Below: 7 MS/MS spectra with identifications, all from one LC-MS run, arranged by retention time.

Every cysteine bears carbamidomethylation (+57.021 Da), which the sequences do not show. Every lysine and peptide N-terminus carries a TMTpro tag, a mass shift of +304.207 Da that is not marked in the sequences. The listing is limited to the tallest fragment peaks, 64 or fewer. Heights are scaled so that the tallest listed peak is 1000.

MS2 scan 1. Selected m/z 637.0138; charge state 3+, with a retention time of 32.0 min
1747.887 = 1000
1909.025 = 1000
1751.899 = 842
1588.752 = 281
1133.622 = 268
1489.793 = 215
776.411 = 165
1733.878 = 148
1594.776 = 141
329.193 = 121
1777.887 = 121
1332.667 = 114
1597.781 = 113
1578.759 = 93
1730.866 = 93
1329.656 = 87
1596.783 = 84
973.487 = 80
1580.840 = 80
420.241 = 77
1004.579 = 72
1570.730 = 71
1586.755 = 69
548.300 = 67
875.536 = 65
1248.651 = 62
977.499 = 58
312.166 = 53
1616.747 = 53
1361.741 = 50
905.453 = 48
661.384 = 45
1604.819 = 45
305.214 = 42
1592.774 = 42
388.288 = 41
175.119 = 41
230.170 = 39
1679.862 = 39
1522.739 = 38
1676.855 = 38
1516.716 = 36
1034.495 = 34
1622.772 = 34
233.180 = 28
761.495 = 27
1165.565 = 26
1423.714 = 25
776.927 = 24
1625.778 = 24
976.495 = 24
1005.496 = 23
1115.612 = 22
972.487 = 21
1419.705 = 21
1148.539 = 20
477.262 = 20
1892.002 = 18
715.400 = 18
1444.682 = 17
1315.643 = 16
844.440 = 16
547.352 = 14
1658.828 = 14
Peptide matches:
#1 DGALDEENKPGR (0.99)
Peak labels: 175.119 y1, 305.214 intact tag, 312.166 y3-17, 329.193 y3, 420.241 b1, 477.262 b2, 548.300 b3, 661.384 b4, 761.495 y4, 776.411 b5, 875.536 y5, 905.453 b6, 1004.579 y6, 1034.495 b7, 1115.612 y7-18, 1133.622 y7, 1148.539 b8, 1248.651 y8, 1361.741 y9, 1489.793 y11, 1580.840 b9, 1909.025 precursor

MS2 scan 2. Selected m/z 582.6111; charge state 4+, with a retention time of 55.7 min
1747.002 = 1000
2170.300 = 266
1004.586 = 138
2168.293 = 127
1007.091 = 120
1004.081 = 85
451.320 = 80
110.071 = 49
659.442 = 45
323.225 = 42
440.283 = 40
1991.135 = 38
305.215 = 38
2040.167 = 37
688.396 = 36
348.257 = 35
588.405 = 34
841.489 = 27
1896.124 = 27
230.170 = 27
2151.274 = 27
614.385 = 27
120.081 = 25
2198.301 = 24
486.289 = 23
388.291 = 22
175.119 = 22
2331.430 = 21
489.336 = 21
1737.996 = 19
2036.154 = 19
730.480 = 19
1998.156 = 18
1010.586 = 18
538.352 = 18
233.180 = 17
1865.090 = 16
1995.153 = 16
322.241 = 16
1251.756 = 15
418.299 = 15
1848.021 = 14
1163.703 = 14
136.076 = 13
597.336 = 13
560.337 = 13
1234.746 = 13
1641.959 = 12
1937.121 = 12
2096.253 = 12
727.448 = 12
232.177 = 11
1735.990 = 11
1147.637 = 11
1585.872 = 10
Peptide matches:
#1 NKLEASIENLRK (0.90)
Peak labels: 305.215 intact tag, 451.320 y1, 538.352 b4-18^2, 1163.703 y7, 1234.746 y8, 1251.756 b6

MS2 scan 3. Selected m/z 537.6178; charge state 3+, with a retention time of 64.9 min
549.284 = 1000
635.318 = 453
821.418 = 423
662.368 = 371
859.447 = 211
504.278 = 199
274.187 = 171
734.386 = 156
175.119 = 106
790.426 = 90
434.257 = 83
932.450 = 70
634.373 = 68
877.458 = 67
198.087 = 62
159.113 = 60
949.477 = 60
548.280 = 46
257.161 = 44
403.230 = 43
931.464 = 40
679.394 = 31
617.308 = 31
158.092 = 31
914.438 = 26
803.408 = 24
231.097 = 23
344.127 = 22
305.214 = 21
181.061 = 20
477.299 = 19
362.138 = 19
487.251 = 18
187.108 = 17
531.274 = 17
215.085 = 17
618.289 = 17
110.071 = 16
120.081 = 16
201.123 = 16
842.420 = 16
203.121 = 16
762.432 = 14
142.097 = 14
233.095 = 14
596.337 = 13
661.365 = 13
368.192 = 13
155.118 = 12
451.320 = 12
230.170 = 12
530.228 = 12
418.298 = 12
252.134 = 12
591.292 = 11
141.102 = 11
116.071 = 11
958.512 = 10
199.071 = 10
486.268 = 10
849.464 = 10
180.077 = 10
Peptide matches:
#1 EDIQSVMTEVR (0.99)
Peak labels: 158.092 y1-17, 159.113 int(SV-28), 175.119 y1, 187.108 int(SV), 215.085 int(MT-18), 231.097 int(TE), 233.095 int(MT), 257.161 y2-17, 274.187 y2, 305.214 intact tag, 344.127 int(MTE-18), 362.138 int(MTE), 403.230 y3, 434.257 b1, 486.268 y4-18, 487.251 y4-17, 504.278 y4, 531.274 b2-18, 549.284 b2, 617.308 y5-18, 618.289 y5-17, 634.373 a3, 635.318 y5, 662.368 b3, 734.386 y6, 762.432 a4, 790.426 b4, 803.408 y7-18, 821.418 y7, 849.464 a5, 859.447 b5-18, 877.458 b5, 931.464 y8-18, 932.450 y8-17, 949.477 y8, 958.512 b6-18

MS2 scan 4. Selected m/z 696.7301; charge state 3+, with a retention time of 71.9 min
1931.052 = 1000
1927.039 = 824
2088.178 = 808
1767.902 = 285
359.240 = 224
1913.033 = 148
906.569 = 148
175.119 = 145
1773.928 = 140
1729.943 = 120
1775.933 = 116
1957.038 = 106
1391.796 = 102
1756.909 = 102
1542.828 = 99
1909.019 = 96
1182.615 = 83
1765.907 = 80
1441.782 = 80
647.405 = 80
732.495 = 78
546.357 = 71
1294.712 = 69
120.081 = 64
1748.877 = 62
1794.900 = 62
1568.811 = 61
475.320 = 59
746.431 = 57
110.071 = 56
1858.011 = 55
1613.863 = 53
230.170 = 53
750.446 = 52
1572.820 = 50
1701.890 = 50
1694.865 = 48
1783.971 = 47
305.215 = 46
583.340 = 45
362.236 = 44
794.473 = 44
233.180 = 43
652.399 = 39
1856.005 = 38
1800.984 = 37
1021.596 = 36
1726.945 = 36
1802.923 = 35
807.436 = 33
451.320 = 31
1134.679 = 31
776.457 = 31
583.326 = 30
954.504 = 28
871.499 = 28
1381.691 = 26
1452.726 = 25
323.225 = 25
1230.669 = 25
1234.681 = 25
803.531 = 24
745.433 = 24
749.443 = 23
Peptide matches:
#1 GLATFCLDKDALR (0.99)
Peak labels: 120.081 Imm-F, 175.119 y1, 305.215 intact tag, 359.240 y3, 362.236 b1, 475.320 b2, 546.357 b3, 647.405 b4, 776.457 b5-18, 794.473 b5, 807.436 y11^2, 906.569 y5, 954.504 b6, 1021.596 y6, 1134.679 y7, 1182.615 b8, 1294.712 y8, 1441.782 y9, 1542.828 y10, 1613.863 y11, 1726.945 y12, 1729.943 b10, 1800.984 b11, 2088.178 precursor

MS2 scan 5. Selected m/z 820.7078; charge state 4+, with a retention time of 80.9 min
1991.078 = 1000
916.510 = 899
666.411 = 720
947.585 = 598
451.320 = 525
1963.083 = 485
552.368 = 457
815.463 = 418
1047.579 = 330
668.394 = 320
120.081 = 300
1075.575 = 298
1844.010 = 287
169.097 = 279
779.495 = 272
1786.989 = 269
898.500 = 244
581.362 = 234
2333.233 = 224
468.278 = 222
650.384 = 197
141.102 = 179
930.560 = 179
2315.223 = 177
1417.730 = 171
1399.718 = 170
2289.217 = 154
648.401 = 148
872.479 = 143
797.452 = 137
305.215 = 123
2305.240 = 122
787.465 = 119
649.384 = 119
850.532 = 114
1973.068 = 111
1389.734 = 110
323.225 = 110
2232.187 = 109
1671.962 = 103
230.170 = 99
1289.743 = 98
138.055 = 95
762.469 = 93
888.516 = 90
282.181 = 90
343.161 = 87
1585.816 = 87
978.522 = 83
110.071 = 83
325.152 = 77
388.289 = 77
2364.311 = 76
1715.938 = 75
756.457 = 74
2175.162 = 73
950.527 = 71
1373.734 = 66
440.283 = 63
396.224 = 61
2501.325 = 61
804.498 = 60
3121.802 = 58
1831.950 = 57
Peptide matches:
#1 YLSFTPPEKDGFPSGTPALNTK (0.99)
Peak labels: 120.081 Imm-F, 141.102 int(PA-28), 169.097 int(PA), 282.181 int(PAL), 305.215 intact tag, 343.161 int(PSGT), 396.224 int(PALN), 440.283 a1, 451.320 y1, 468.278 b1, 552.368 y2, 581.362 b2, 648.401 y3-18, 649.384 y3-17, 650.384 b3-18, 666.411 y3, 668.394 b3, 756.457 int(PPEK), 762.469 y4-17, 779.495 y4, 787.465 a4, 797.452 b4-18, 815.463 b4, 850.532 y5, 888.516 a5, 898.500 b5-18, 916.510 b5, 930.560 y6-17, 947.585 y6, 978.522 int(PEKDGF), 1289.743 y10, 1671.962 b9, 1786.989 b10, 1844.010 b11, 1963.083 a12, 1973.068 b12-18, 1991.078 b12, 2175.162 b14, 2232.187 b15, 2305.240 a16, 2315.223 b16-18, 2333.233 b16, 2364.311 y17, 2501.325 b18

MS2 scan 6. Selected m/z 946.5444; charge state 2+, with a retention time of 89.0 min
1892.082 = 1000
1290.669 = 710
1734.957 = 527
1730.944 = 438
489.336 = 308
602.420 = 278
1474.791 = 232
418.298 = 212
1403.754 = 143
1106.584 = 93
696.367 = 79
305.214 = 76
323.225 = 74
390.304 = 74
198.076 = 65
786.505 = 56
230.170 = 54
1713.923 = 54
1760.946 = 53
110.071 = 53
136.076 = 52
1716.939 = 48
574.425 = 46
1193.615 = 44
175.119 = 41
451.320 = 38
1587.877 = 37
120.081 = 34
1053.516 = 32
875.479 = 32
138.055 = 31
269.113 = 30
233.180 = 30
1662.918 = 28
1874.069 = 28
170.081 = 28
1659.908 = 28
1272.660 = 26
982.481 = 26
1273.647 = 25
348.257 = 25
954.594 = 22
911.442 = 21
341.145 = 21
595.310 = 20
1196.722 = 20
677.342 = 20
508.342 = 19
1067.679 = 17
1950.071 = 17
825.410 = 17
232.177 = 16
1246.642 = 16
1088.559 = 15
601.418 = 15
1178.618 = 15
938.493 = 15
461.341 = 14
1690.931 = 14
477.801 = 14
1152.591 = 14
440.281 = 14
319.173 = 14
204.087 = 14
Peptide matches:
#1 LALPSPALEYTLGSR (0.99)
Peak labels: 136.076 Imm-Y, 175.119 y1, 305.214 intact tag, 319.173 y3, 390.304 a1, 418.298 b1, 461.341 a2, 489.336 b2, 574.425 a3, 595.310 int(PSPALE), 602.420 b3, 696.367 y6, 786.505 b5, 825.410 y7, 938.493 y8, 954.594 b7, 1067.679 b8, 1106.584 y10, 1193.615 y11, 1196.722 b9, 1272.660 y12-18, 1273.647 y12-17, 1290.669 y12, 1403.754 y13, 1474.791 y14, 1892.082 precursor

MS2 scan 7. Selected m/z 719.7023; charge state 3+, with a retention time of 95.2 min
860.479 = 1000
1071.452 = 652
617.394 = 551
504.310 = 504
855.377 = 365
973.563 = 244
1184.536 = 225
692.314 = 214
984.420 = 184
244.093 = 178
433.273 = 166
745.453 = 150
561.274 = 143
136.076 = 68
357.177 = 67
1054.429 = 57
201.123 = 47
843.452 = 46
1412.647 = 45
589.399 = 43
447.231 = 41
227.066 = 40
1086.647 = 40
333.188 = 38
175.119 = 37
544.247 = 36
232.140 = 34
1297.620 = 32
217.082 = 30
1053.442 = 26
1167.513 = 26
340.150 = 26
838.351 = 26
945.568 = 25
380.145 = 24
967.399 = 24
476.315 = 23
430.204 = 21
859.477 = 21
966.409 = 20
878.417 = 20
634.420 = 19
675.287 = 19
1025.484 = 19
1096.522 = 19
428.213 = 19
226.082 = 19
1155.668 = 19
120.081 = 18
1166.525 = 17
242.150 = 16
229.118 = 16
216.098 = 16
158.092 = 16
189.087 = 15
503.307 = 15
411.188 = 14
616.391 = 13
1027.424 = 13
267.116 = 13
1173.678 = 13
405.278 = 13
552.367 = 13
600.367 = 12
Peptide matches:
#1 QALQDLLSEYMNNTGR (0.99)
Peak labels: 136.076 Imm-Y, 158.092 y1-17, 175.119 y1, 189.087 int(SE-28), 201.123 int(LS), 216.098 int(NT), 217.082 int(SE), 229.118 int(DL), 232.140 y2, 242.150 int(LQ), 244.093 int(QD), 333.188 y3, 357.177 int(LQD), 380.145 int(SEY), 405.278 a1, 428.213 int(ALQD), 430.204 y4-17, 433.273 b1, 447.231 y4, 476.315 a2, 504.310 b2, 544.247 y5-17, 561.274 y5, 589.399 a3, 600.367 b3-17, 617.394 b3, 675.287 y6-17, 692.314 y6, 745.453 b4, 838.351 y7-17, 843.452 b5-17, 855.377 y7, 860.479 b5, 945.568 a6, 966.409 y8-18, 967.399 y8-17, 973.563 b6, 984.420 y8, 1053.442 y9-18, 1054.429 y9-17, 1071.452 y9, 1086.647 b7, 1155.668 b8-18, 1166.525 y10-18, 1167.513 y10-17, 1173.678 b8, 1184.536 y10, 1297.620 y11, 1412.647 y12

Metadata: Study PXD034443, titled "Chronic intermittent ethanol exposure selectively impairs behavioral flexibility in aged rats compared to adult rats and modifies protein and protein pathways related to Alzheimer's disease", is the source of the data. Source organism: Rattus norvegicus. Sample conditions: material: hippocampus; time: aged (70 weeks old at start); tmt mix: ethanol gavage and water gavage rats; fraction: 14. The peptides result from digestion with trypsin. Source instrument: Q Exactive HF.